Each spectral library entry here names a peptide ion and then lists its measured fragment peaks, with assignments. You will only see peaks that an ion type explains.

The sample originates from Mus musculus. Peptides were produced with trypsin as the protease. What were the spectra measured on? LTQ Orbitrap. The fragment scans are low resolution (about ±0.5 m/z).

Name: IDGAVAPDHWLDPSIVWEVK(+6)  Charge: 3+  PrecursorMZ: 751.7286
m=482.15 h=123 [y8++]
m=567.22 h=35 [y4]
m=645.84 h=123 [b12++]
m=666.30 h=42 [y5]
m=729.01 h=92 [b14-H2O++]
m=779.42 h=33 [y6]
m=843.92 h=40 [b16++]
m=863.99 h=319 [y14++]
m=899.51 h=1000 [y15++]
m=948.85 h=480 [y16++]
m=963.46 h=191 [y8]
m=964.34 h=76 [y8 M+1]
m=1012.78 h=332 [y18++]
m=1191.64 h=25 [y10]
m=1290.40 h=93 [b12]
m=1291.39 h=22 [b12 M+1]
How sure: almost certain